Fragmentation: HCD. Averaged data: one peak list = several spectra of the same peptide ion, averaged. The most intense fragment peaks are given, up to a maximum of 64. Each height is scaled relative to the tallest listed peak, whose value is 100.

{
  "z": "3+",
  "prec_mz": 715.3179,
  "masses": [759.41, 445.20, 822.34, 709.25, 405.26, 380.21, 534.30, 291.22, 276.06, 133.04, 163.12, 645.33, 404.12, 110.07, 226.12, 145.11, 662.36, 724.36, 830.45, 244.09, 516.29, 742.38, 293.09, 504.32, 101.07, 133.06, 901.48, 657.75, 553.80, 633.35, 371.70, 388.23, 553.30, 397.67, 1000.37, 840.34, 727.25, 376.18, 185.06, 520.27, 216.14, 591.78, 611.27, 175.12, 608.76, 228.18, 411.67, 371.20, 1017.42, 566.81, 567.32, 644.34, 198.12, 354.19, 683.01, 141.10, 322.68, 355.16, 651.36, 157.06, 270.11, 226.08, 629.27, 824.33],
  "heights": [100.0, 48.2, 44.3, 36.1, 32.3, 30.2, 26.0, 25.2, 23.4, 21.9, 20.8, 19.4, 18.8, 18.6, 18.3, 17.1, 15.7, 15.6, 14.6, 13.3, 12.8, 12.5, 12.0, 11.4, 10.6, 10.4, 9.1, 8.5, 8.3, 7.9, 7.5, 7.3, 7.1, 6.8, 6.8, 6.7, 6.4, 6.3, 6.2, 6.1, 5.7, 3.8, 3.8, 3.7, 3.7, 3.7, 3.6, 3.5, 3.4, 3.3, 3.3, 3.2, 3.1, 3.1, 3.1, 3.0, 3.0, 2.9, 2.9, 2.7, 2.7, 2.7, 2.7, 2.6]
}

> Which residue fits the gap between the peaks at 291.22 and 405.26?
The interval measures 114.04 and matches asparagine (N), residue mass 114.04.

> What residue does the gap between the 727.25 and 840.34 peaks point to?
Between the peaks lies a gap of 113.09, matching leucine or isoleucine (L/I), for which the residue mass is 113.08.

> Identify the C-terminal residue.
Lysine [K].

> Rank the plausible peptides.
* (+144.10)-AC(+57.02)S(+79.97)PSLC(+57.02)DQAAPQENK(+144.10) (secure, 99%)

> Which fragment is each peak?
y5 = 759.41, b3-98 = 445.20, b6-18 = 822.34, b5-18 = 709.25, y2 = 405.26, y5^2 = 380.21, y3 = 534.30, y1 = 291.22, int(C(+57.02)D) = 276.06, imm(C(cam)) = 133.04, y4-17 = 645.33, int(C(+57.02)DQ) = 404.12, int(PQ) = 226.12, whole tag = 145.11, y4 = 662.36, y6 = 830.45, int(DQ) = 244.09, y3-18 = 516.29, b6-98 = 742.38, imm(Q) = 101.07, y7 = 901.48, y5-17^2 = 371.70, y2-17 = 388.23, b7 = 1000.37, b6 = 840.34, b5 = 727.25, b2 = 376.18, b1 = 216.14, y5-18^2 = 371.20, b8-98 = 1017.42, y4-18 = 644.34, int(PQ-28) = 198.12, y4-18^2 = 322.68, int(PQE) = 355.16, b5-98 = 629.27

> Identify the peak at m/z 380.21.
It is y5^2 at m/z 380.21: the last 5 residues (PQENK), charge 2+.

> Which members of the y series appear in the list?
y1, y2, y3, y4, y5, y6 and y7.

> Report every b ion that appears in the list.
b1, b2, b5, b6 and b7.